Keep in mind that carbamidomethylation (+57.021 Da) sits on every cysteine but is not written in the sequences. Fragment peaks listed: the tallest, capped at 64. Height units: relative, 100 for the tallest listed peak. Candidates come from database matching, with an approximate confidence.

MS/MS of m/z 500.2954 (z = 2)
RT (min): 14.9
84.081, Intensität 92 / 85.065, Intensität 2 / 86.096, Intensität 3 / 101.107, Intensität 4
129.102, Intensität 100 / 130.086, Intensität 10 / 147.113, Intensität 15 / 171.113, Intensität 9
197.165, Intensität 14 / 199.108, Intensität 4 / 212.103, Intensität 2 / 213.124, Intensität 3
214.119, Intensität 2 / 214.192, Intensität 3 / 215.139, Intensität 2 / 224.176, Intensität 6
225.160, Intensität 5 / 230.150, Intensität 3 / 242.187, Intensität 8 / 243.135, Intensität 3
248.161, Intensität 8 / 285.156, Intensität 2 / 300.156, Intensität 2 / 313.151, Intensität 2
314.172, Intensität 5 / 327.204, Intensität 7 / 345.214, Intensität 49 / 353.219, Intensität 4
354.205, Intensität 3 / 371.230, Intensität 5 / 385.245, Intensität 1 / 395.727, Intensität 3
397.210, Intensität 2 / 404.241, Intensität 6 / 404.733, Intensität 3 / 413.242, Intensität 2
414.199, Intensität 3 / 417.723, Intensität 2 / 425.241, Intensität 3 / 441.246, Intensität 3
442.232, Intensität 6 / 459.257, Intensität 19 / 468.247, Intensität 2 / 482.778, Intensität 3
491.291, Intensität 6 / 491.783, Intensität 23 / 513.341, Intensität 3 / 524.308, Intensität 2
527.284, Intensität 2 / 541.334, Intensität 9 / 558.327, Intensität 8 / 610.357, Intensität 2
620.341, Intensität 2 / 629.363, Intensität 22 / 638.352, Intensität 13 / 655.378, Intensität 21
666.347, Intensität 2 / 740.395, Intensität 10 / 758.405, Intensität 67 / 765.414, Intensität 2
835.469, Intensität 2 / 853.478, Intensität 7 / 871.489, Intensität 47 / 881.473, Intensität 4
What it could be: {"KLEAVNPTK": "99%"}
Monoisotopic mass: 998.5760 Da
Backbone bonds with an ion: 8 of 8
Species: Pisum sativum
Observed mass: 998.576 Da
Fragment annotation:
  84.08 imm K-NH3
  86.10 imm L/I
  101.11 a1
  129.10 y1-H2O
  130.09 y1-NH3
  147.11 y1
  171.11 internal AV
  199.11 internal PT
  212.10 internal NP
  213.12 b4-NH3(2+)
  214.12 internal VN
  214.19 a2
  215.14 internal LE-CO
  224.18 b2-H2O
  225.16 b2-NH3
  230.15 y2-H2O
  242.19 b2
  243.14 internal LE
  248.16 y2
  285.16 internal AVN
  300.16 internal EAV
  313.15 internal NPT
  314.17 internal LEA
  327.20 y3-H2O
  345.21 y3
  353.22 b3-H2O
  354.21 b3-NH3
  371.23 b3
  413.24 internal LEAV
  414.20 internal EAVN
  425.24 b4-NH3
  441.25 y4-H2O
  442.23 y4-NH3
  459.26 y4
  491.29 prec-H2O(2+)
  491.78 prec-NH3(2+)
  513.34 a5
  524.31 b5-NH3
  541.33 b5
  558.33 y5
  629.36 y6
  638.35 b6-NH3
  655.38 b6
  740.40 y7-H2O
  758.41 y7
  835.47 b8-H2O
  853.48 b8
  871.49 y8

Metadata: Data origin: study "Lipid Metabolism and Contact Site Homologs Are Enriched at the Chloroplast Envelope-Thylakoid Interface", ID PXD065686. Derived from Lathyrus oleraceus. Experimental condition: material: chloroplast membrane fraction; extract: sucrose gradient membrane fraction, in-gel tryptic digest. The digestion used trypsin. Analysis was carried out on Orbitrap Eclipse.